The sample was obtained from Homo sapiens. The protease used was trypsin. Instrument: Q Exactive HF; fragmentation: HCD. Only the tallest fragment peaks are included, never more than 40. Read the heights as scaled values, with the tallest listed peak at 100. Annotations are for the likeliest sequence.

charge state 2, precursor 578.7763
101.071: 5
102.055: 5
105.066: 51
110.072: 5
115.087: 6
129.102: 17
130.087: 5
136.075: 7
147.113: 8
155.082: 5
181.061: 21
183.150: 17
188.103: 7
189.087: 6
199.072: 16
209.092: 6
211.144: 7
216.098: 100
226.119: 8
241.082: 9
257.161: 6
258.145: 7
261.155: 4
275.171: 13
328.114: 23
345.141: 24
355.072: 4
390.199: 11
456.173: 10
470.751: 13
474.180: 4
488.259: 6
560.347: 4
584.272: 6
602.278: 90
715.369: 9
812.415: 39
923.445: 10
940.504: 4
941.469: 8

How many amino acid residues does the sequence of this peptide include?
Residues: 10.

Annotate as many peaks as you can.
{"147.113": "y1", "275.171": "y2", "390.199": "y3", "602.278": "y5", "715.369": "y6", "812.415": "y7", "216.098": "b2", "345.141": "b3", "129.102": "y1-H2O", "130.087": "y1-NH3", "257.161": "y2-H2O", "258.145": "y2-NH3", "584.272": "y5-H2O", "923.445": "y8-H2O", "199.072": "b2-NH3", "328.114": "b3-NH3", "188.103": "a2", "183.150": "int PI-CO", "211.144": "int PI", "456.173": "int PDDQ", "101.071": "Imm-Q", "102.055": "Imm-E"}

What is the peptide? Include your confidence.
SQEPIPDDQK
Reliability: firm, 99%